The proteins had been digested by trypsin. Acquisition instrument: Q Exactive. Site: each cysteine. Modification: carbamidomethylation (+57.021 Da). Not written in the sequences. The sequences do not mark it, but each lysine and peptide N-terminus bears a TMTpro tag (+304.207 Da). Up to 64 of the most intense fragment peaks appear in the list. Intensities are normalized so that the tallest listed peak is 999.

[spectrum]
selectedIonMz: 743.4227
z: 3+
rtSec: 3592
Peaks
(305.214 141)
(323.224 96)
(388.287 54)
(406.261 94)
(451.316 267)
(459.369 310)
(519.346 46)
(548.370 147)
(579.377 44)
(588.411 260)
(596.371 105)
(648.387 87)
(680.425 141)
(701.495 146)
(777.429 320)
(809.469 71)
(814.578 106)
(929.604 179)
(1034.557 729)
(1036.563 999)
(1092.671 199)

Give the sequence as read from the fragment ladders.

The precursor sits at m/z 743.4227 with charge 3+, so the neutral mass is 2227.246 Da.

y ions read from the C-terminal end; the starting point is water plus a proton (19.018):
y1 451.316: +432.298 = K(+304.21)
y2 579.377: +128.061 = Q
y3 680.425: +101.048 = T
y4 809.469: +129.044 = E
Between the last y ion and the whole peptide (MH+): 1418.78 = residues not identified by this step

Stepping through the b ions from the N-terminus, beginning from a proton (1.007):
b1 406.261: +405.254 = T with the terminal +304.21
b2 519.346: +113.085 = L/I
b3 648.387: +129.041 = E
b4 777.429: +129.042 = E

Joining the ladders at b 777.429 and y 809.469: 642.36 = residues not identified by this step

What the steps support is TLEE[642.36 Da]ETQK; they leave the rest open. Mass does not tell L from I, so L stands for either.

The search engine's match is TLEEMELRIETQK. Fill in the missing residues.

Gap 642.36 -> MELRI (642.352)
Its calculated mass is 2227.238 Da, and the precursor gives 2227.246.

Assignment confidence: 0.99
Identified fragments:
mz,ion
305.214,tag ion
406.261,b_1
451.316,y_1
519.346,b_2
579.377,y_2
596.371,y_7++
648.387,b_3
680.425,y_3
777.429,b_4
809.469,y_4